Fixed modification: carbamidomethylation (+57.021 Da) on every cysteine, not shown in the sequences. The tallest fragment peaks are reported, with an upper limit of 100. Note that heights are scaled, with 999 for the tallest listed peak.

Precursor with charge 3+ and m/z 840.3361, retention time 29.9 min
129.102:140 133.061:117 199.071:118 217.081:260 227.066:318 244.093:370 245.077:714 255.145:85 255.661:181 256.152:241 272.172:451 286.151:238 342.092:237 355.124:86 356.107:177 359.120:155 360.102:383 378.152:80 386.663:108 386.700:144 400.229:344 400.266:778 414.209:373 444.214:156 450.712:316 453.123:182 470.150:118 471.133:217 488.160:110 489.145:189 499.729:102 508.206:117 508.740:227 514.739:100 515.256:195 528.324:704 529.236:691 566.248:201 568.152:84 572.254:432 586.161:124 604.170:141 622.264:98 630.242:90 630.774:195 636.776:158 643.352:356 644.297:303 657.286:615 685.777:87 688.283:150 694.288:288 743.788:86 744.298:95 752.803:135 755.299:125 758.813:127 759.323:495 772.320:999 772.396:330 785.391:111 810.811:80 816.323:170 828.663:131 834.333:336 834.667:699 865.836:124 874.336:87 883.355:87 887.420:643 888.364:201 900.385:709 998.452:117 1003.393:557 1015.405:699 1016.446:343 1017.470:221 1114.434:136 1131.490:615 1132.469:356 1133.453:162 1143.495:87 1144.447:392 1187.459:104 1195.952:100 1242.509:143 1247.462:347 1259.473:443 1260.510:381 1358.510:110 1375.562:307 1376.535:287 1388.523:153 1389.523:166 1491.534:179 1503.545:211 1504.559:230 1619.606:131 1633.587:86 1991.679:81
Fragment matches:
y1-H2O 129.102
internal DE-CO 217.081
internal DE-H2O 227.066
internal QD 244.093
internal DE 245.077
y4-NH3^2 256.152
b2 286.151
internal DED-H2O 342.092
internal DQD 359.120
internal DED 360.102
b6-NH3^2 378.152
b6^2 386.663
y6^2 386.700
y3 400.266
b3 414.209
y7^2 444.214
internal DQDE 488.160
internal DEDE 489.145
y8-H2O^2 499.729
b8^2 508.206
y4 528.324
b4 529.236
y9^2 566.248
b10^2 630.242
y10^2 630.774
y5 643.352
y11^2 688.283
y12^2 752.803
b6-NH3 755.299
b6 772.320
y6 772.396
parent-H2O^3 834.333
parent-NH3^3 834.667
y14-NH3^2 865.836
b7-NH3 883.355
y7 887.420
b7 900.385
y8-H2O 998.452
b8 1015.405
y9 1131.490
b9 1144.447
y10-H2O 1242.509
b10 1259.473
y11 1375.562
b11 1388.523
b11 isotope 1389.523
b12 1503.545
b12 isotope 1504.559
b16 1991.679
Best candidate: REQDQDQDEDEDEDEDQPRK, firm
Modifications: none; Formula: C96H147N31O49; Calculated monoisotopic mass: 2517.9964 Da; Share of listed intensity explained: 60%; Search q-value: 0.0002; Stretches of unproven order: R1-E2, Q5-D6, P18-K20

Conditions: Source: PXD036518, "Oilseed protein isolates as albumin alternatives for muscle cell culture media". Recorded for this sample: organism: Glycine max; material: soybean protein isolate; extract: alkaline extraction, acid precipitation, soluble at pH 7.2, ultrafiltration 3 kDa. Proteolysis was carried out with trypsin. Precursors were fragmented using HCD; instrument: Orbitrap Exploris 480.